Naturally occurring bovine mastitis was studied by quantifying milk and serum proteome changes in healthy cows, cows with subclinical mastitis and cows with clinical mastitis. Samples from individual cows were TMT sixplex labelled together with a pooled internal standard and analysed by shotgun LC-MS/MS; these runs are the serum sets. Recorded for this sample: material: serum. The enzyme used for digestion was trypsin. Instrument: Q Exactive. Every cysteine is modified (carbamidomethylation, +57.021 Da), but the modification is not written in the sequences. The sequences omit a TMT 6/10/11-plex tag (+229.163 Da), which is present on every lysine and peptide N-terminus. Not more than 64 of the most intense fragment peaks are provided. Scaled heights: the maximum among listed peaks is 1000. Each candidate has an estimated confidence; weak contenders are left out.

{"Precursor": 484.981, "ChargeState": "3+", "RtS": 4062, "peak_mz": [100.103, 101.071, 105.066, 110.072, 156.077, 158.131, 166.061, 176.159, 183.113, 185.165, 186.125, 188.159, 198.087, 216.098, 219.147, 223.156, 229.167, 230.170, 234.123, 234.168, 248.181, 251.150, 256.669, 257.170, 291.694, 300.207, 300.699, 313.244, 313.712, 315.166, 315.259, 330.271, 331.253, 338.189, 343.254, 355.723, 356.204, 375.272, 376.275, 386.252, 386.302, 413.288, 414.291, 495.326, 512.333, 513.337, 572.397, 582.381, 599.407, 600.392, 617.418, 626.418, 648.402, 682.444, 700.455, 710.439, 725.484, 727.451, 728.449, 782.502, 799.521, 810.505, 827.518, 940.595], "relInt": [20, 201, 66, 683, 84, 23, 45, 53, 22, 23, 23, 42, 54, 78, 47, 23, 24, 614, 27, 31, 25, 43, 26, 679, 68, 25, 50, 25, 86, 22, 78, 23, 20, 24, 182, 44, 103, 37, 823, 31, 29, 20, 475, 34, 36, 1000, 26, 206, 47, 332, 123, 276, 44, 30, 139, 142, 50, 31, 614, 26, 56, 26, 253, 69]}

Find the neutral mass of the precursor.
The expression (m/z − 1.00728) × 3 evaluates to 1451.921 Da.

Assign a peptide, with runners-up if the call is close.
LAVSQVIHK (99%)

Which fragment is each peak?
{"y(1)": 376.28, "y(2)": 513.34, "y(2)++": 257.17, "y(3)": 626.42, "y(3)++": 313.71, "y(4)": 725.48, "b(1)": 343.25, "b(2)": 414.29, "b(4)": 600.39, "b(5)": 728.45, "b(6)": 827.52, "b(7)": 940.60, "y(2)-H2O": 495.33, "b(4)-H2O": 582.38, "b(5)-H2O": 710.44, "a(1)": 315.26, "a(4)": 572.40, "a(5)": 700.46, "a(6)": 799.52, "int. SQ-H2O": 198.09, "int. SQ": 216.10, "int. IH-CO": 223.16, "int. IH": 251.15, "int. VSQ": 315.17, "imm(Q)": 101.07, "imm(H)": 110.07, "cleaved tag": 230.17}

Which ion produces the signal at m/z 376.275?
What appears at m/z 376.275 is y(1), namely the last residue (K), charge 1+.

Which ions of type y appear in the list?
y1, y2, y3 and y4.

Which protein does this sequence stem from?
Endopin 2C (Q32T06), residues 345 to 353.